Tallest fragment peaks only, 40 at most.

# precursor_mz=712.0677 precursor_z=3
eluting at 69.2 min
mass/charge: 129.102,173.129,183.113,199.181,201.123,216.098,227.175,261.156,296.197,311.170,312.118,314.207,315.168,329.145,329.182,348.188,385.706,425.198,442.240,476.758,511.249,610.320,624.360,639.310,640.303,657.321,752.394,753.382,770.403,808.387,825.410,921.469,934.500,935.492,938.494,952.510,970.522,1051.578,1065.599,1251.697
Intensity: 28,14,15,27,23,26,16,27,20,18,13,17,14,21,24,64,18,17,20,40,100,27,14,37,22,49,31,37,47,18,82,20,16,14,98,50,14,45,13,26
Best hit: QAEISQLLSLIINTVYSNK [0.99]
Modifications: none
Calculated mass: 2133.1681 Da
Mass error: +6.1 ppm
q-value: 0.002
Measured neutral mass: 2133.181 Da
Cleavage: one end was not made by the enzyme
Peak labels:
| m/z | ion |
|---|---|
| 261.16 | y2 |
| 348.19 | y3 |
| 511.25 | y4 |
| 610.32 | y5 |
| 825.41 | y7 |
| 938.49 | y8 |
| 1051.58 | y9 |
| 1251.70 | y11 |
| 329.15 | b3 |
| 657.32 | b6 |
| 770.40 | b7 |
| 970.52 | b9 |
| 129.10 | y1-H2O |
| 808.39 | y7-NH3 |
| 921.47 | y8-NH3 |
| 312.12 | b3-NH3 |
| 425.20 | b4-NH3 |
| 639.31 | b6-H2O |
| 752.39 | b7-H2O |
| 753.38 | b7-NH3 |
| 952.51 | b9-H2O |
| 1065.60 | b10-H2O |
| 173.13 | IS-CO internal |
| 183.11 | IS-H2O internal |
| 199.18 | LL-CO internal |
| 201.12 | IS internal |
| 216.10 | SQ internal |
| 227.18 | LL internal |
| 296.20 | LLS-H2O internal |
| 311.17 | ISQ-H2O internal |
| 314.21 | LLS internal |
| 315.17 | NTV internal |
| 329.18 | ISQ internal |

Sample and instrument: Protease: trypsin. The spectra come from Q Exactive, and fragmentation was by HCD.